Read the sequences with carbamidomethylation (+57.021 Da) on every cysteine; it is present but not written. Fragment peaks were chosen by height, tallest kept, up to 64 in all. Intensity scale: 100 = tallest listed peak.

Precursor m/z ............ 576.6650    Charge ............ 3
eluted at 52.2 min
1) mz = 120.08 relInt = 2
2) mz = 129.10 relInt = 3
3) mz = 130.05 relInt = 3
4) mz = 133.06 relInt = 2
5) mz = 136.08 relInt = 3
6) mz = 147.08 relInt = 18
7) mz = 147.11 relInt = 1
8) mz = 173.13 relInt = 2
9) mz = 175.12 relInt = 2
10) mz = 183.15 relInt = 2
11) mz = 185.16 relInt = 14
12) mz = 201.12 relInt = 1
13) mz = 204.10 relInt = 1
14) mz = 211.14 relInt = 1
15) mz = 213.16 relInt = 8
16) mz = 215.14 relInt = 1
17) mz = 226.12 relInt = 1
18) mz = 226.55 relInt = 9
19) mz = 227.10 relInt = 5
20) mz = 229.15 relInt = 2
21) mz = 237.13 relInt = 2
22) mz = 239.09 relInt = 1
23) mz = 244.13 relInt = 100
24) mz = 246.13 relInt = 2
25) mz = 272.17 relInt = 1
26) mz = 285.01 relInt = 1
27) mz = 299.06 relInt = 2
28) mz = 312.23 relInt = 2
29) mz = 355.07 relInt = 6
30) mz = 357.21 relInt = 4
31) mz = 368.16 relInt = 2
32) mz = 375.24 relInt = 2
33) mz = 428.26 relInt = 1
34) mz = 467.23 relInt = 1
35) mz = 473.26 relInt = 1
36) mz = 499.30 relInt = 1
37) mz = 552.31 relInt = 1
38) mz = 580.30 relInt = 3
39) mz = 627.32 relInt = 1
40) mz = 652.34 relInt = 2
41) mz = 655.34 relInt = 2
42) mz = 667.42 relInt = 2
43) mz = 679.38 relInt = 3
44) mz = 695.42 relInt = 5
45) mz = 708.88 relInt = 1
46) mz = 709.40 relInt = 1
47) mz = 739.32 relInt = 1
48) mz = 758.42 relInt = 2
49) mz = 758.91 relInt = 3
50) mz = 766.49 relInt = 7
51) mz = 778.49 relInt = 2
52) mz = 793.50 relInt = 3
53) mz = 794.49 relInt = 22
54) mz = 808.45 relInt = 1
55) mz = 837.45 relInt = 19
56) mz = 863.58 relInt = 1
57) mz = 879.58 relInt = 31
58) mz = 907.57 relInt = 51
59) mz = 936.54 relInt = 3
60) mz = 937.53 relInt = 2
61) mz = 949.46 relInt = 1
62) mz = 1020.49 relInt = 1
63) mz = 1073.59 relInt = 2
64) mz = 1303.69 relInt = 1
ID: IVVITEHVPIHDSIR
Confidence: 0.99
Calculated mass: 1726.9730 Da
Error: +0.1 ppm
Bond coverage: 9 of 14
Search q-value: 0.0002
From protein: CoA-binding protein (CBS1_09675, A0ABX5QU45)
Residues: 88-102
Protein's organism: Fervidobacterium changbaicum
Assigned peaks:
1) mz = 120.08 relInt = 2 label = ?
2) mz = 129.10 relInt = 3 label = ?
3) mz = 130.05 relInt = 3 label = ?
4) mz = 133.06 relInt = 2 label = ?
5) mz = 136.08 relInt = 3 label = ?
6) mz = 147.08 relInt = 18 label = ?
7) mz = 147.11 relInt = 1 label = ?
8) mz = 173.13 relInt = 2 label = ?
9) mz = 175.12 relInt = 2 label = y1
10) mz = 183.15 relInt = 2 label = ?
11) mz = 185.16 relInt = 14 label = a2
12) mz = 201.12 relInt = 1 label = ?
13) mz = 204.10 relInt = 1 label = ?
14) mz = 211.14 relInt = 1 label = ?
15) mz = 213.16 relInt = 8 label = b2
16) mz = 215.14 relInt = 1 label = ?
17) mz = 226.12 relInt = 1 label = ?
18) mz = 226.55 relInt = 9 label = ?
19) mz = 227.10 relInt = 5 label = ?
20) mz = 229.15 relInt = 2 label = ?
21) mz = 237.13 relInt = 2 label = ?
22) mz = 239.09 relInt = 1 label = ?
23) mz = 244.13 relInt = 100 label = ?
24) mz = 246.13 relInt = 2 label = ?
25) mz = 272.17 relInt = 1 label = ?
26) mz = 285.01 relInt = 1 label = ?
27) mz = 299.06 relInt = 2 label = ?
28) mz = 312.23 relInt = 2 label = b3
29) mz = 355.07 relInt = 6 label = ?
30) mz = 357.21 relInt = 4 label = ?
31) mz = 368.16 relInt = 2 label = ?
32) mz = 375.24 relInt = 2 label = y3
33) mz = 428.26 relInt = 1 label = ?
34) mz = 467.23 relInt = 1 label = ?
35) mz = 473.26 relInt = 1 label = ?
36) mz = 499.30 relInt = 1 label = ?
37) mz = 552.31 relInt = 1 label = ?
38) mz = 580.30 relInt = 3 label = ?
39) mz = 627.32 relInt = 1 label = y5
40) mz = 652.34 relInt = 2 label = y11^2
41) mz = 655.34 relInt = 2 label = ?
42) mz = 667.42 relInt = 2 label = ?
43) mz = 679.38 relInt = 3 label = ?
44) mz = 695.42 relInt = 5 label = ?
45) mz = 708.88 relInt = 1 label = y12^2
46) mz = 709.40 relInt = 1 label = ?
47) mz = 739.32 relInt = 1 label = ?
48) mz = 758.42 relInt = 2 label = y13^2
49) mz = 758.91 relInt = 3 label = ?
50) mz = 766.49 relInt = 7 label = ?
51) mz = 778.49 relInt = 2 label = ?
52) mz = 793.50 relInt = 3 label = ?
53) mz = 794.49 relInt = 22 label = ?
54) mz = 808.45 relInt = 1 label = ?
55) mz = 837.45 relInt = 19 label = y7
56) mz = 863.58 relInt = 1 label = ?
57) mz = 879.58 relInt = 31 label = ?
58) mz = 907.57 relInt = 51 label = ?
59) mz = 936.54 relInt = 3 label = y8
60) mz = 937.53 relInt = 2 label = ?
61) mz = 949.46 relInt = 1 label = ?
62) mz = 1020.49 relInt = 1 label = ?
63) mz = 1073.59 relInt = 2 label = y9
64) mz = 1303.69 relInt = 1 label = y11

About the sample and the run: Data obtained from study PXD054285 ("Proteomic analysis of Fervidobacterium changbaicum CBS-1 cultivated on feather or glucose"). Taxon: Fervidobacterium changbaicum. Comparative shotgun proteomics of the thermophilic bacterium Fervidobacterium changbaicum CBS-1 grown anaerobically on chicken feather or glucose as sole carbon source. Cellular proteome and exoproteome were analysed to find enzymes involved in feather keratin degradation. The proteins were cleaved with trypsin. The measurements were made on Orbitrap Exploris 480.